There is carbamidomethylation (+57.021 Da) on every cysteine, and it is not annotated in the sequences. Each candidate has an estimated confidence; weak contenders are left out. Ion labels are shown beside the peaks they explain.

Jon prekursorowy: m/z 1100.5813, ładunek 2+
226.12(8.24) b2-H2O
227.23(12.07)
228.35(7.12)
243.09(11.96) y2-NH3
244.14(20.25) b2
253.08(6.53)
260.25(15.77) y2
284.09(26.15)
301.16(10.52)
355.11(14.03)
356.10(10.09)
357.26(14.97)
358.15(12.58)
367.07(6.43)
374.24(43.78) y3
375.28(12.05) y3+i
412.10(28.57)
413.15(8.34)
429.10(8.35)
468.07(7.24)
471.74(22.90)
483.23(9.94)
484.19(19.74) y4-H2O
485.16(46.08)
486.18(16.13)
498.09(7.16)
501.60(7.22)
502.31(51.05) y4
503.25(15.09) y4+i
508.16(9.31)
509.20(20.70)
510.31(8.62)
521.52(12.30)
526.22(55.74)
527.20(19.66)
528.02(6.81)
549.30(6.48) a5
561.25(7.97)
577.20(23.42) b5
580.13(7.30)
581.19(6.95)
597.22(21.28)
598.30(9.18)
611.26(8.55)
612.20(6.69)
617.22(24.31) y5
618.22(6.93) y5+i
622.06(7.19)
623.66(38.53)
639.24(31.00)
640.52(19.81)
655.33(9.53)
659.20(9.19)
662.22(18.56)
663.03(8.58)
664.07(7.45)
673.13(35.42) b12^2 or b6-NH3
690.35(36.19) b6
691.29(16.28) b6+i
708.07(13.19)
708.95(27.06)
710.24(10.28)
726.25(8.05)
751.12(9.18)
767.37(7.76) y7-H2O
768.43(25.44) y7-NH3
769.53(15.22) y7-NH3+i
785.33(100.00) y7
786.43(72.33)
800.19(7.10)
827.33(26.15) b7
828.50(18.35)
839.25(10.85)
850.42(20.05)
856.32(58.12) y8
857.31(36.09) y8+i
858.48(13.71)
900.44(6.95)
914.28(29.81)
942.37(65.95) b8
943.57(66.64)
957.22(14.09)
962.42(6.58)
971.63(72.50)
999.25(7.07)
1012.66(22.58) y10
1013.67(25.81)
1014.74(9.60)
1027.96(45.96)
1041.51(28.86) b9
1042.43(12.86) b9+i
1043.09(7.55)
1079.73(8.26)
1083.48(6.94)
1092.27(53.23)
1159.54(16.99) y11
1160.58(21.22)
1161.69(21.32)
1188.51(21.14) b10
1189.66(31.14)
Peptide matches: {"SRYGLIHDVFGVAPADQNIK": "99%"}
Calculated monoisotopic mass: 2199.1437 Da; Explained intensity: 38%; Cleavages seen: 13 of 19; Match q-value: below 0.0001; Order taken from the database: S1-R2, Y3-L5, G11-V12, P14-A15, I19-K20

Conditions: The sample was obtained from Bacillus subtilis subsp. subtilis NCIB 3610 = ATCC 6051 = DSM 10. Experimental condition: strain: NCIB 3610; material: pellicle biofilm cells; time: 32 h. Enzyme: trypsin. Fragmentation used: HCD. Expect fragment mass errors of up to 0.5 m/z.